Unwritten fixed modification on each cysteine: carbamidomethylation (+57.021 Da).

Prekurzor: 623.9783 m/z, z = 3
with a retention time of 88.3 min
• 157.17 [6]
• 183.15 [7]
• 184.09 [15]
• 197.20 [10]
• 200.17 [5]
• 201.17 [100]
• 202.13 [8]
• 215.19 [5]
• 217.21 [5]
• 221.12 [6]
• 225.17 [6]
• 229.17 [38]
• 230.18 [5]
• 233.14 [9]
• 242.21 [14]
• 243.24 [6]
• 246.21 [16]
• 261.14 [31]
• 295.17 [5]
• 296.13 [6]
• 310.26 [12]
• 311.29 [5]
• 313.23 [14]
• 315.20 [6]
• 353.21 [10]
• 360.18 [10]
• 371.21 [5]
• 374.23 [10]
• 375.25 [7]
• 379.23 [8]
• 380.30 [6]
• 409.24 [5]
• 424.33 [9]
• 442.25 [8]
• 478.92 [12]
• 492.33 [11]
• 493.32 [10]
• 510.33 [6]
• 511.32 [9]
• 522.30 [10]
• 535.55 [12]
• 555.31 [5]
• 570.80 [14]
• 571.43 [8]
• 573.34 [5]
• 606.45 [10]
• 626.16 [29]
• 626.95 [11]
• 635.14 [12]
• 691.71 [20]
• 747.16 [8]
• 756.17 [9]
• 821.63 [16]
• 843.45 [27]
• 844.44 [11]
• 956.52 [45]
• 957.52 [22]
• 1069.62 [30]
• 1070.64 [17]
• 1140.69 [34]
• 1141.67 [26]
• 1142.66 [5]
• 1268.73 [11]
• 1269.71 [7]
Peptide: DLMELQALID(-18.01)SHFEAR
Probability correct: 65%
Other candidates: DLMELQALIDS(-18.01)HFEAR (25%)
The peaks do not settle the modification site.
Taxon: Homo sapiens
Observed mass: 1868.913 Da
What each peak is for the first candidate:
246.21 → y2
522.30 → y4
843.45 → y7
956.52 → y8
478.92 → y8²⁺
1069.62 → y9
535.55 → y9²⁺
1140.69 → y10
570.80 → y10²⁺
1268.73 → y11
635.14 → y11²⁺
691.71 → y12²⁺
756.17 → y13²⁺
821.63 → y14²⁺
229.17 → b2
360.18 → b3
606.45 → b11²⁺
157.17 → y1-H2O
747.16 → y13-H2O²⁺
201.17 → a2
844.44 → y7 isotope
957.52 → y8 isotope
1070.64 → y9 isotope
1141.67 → y10 isotope
1269.71 → y11 isotope

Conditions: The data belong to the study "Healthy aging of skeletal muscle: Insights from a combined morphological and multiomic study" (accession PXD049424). Sample: Homo sapiens. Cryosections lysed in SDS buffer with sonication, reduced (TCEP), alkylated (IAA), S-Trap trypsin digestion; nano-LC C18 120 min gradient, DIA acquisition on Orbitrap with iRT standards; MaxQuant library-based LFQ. The sample: material: skeletal muscle biopsy; clinical group: healthy (no neuromuscular disorder); extract: whole tissue protein lysate, tryptic digest. Digestion enzyme: trypsin. Acquired on Orbitrap Fusion Lumos with HCD. Expect fragment mass errors of up to 0.5 m/z.